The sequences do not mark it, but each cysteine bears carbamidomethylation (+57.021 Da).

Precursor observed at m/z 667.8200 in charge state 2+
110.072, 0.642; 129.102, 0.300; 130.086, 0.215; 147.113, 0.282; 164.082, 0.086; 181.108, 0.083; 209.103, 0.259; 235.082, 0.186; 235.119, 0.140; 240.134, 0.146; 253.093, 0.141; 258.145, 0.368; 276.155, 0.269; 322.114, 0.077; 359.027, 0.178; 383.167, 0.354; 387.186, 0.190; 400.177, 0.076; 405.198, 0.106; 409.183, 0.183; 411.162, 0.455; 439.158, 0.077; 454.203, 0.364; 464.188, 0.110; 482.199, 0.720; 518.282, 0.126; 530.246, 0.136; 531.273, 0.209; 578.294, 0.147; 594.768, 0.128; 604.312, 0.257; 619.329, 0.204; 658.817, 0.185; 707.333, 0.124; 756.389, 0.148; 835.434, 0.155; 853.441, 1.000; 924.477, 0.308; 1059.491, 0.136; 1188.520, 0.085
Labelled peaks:
y1: 147.113
y2: 276.155
y3: 405.198
y4: 518.282
y5: 619.329
y6: 756.389
y7: 853.441
y8: 924.477
y9(2+): 531.273
b4: 411.162
b5: 482.199
b8(2+): 409.183
b10: 1059.491
b10(2+): 530.246
b11: 1188.520
b11(2+): 594.768
y1-18: 129.102
y1-17: 130.086
y2-18: 258.145
y3-18: 387.186
y7-18: 835.434
b5-18: 464.188
b8-18(2+): 400.177
a4: 383.167
a5: 454.203
precursor-18(2+): 658.817
int. HA-28: 181.108
int. HA: 209.103
int. PH: 235.119
int. DH: 253.093
int. PHTLE: 578.294
int. PHTLEE: 707.333
Imm-H: 110.072
Matches:
1. ASDHAPHTLEEK (99%)
Modifications: none | Monoisotopic mass: 1333.6262 Da | Error: -0.6 ppm | Matched intensity: 89% | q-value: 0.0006 | Protein match: Multifunctional protein CAD (CAD, P27708) | Taxon: Homo sapiens | Precursor neutral mass: 1333.625 Da | Cleavage: one end was not made by the enzyme

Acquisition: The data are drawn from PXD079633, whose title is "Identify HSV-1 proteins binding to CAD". Taxonomy: Homo sapiens. The study asks which herpes simplex virus 1 proteins bind the host enzyme CAD, which HSV-1 activates to drive pyrimidine synthesis and RelA deamidation. HEK293T cells expressing Flag-tagged CAD were infected with HSV-1, and CAD complexes were pulled down with anti-Flag beads (IgG beads as control) for LC-MS/MS identification of interacting proteins. Recorded for this sample: strain: HEK293T; material: cell lysate; genotype: overexpression of Flag-tagged CAD; treatment: HSV-1 infection. Peptides were produced with trypsin as the protease. Mass spectrometer: Q Exactive. Fragmentation method: HCD.